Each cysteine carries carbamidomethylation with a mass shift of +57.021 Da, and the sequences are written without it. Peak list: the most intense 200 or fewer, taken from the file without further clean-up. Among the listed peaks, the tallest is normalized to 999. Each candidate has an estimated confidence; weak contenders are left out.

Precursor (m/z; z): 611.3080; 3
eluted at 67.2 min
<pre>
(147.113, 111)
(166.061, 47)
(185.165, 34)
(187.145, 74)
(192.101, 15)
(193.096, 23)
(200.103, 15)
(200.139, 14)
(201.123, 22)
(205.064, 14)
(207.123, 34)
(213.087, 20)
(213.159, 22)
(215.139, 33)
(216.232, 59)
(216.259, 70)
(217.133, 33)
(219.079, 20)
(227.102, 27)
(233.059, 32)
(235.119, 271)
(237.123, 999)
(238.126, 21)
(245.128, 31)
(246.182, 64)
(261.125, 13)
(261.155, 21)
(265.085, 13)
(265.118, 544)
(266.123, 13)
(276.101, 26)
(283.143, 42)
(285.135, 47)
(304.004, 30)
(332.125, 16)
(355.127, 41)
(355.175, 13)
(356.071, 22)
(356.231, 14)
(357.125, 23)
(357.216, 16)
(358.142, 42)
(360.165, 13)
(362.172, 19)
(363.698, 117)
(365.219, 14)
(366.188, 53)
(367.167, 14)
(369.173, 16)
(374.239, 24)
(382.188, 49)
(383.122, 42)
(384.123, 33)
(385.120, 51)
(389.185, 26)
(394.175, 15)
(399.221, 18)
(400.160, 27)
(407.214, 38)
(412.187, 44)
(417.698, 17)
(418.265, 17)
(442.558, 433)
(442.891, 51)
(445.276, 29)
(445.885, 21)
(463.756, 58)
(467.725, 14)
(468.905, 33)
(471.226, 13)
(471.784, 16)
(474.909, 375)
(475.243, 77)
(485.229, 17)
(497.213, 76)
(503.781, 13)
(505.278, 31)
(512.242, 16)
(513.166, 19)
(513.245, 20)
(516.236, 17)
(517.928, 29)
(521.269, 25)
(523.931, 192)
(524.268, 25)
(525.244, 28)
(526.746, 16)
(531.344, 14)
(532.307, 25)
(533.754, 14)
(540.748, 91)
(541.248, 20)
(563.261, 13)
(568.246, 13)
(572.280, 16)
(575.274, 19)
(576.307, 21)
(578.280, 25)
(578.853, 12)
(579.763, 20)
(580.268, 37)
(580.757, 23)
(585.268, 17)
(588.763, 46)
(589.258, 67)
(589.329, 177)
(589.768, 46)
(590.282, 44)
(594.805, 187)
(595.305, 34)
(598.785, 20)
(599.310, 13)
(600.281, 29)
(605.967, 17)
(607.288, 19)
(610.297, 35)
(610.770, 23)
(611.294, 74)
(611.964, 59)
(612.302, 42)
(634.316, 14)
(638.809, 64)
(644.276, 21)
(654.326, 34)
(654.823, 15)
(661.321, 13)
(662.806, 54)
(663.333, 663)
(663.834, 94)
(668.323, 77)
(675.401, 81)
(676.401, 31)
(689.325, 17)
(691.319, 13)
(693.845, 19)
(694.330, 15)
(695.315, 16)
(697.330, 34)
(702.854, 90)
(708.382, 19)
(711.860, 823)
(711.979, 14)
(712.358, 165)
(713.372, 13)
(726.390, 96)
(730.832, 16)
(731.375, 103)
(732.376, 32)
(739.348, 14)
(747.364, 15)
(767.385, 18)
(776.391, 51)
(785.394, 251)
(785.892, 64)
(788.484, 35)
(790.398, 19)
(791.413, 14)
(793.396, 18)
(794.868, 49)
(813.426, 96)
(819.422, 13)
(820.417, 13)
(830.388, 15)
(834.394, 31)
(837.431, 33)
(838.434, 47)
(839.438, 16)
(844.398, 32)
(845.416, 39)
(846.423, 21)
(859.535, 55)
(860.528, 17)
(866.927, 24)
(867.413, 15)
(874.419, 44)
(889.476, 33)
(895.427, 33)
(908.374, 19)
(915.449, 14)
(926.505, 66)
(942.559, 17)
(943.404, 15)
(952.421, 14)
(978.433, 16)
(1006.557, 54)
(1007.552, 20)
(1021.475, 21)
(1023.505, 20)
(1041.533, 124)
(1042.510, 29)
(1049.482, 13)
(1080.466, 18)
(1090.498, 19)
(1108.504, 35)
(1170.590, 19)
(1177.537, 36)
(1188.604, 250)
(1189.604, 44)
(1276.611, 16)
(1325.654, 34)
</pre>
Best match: M[+15.9949]QLKPMEINPEMLNK - 0.85
Modified residues: oxidation on M1
Chemical formula: C78H134N20O24S3
Precursor mass error: -1.1 ppm
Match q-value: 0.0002
Source protein: Ubiquitin carboxyl-terminal hydrolase isozyme L1 (UCHL1, P23356)
Position in protein: 1-15
Organism: Bos taurus
Order not shown by the fragments: M1-Q2, K4-E7
Fragment matches: 147.113 -> y1; 261.155 -> y2; 374.239 -> y3; 505.278 -> y4; 634.316 -> y5; 731.375 -> y6; 366.188 -> y6²⁺; 845.416 -> y7; 276.101 -> b2; 389.185 -> b3; 874.419 -> b7; 356.231 -> y3-H2O; 357.216 -> y3-NH3; 713.372 -> y6-H2O; 834.394 -> b14-H2O²⁺; 846.423 -> a7; 732.376 -> y6 M+1
Probably mixed in: TLM[+15.9949]ALGSLAVTK (2+, m/z 610.85): 215.139 -> b2; 362.172 -> b3; 418.265 -> y4; 675.401 -> y7; 788.484 -> y8; 1006.557 -> y10

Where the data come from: The sample was sourced from Bos taurus. The sample: material: hypothalamic arcuate nucleus. Proteins were cut into peptides with trypsin. Spectra were acquired by HCD fragmentation; the instrument was Q Exactive HF.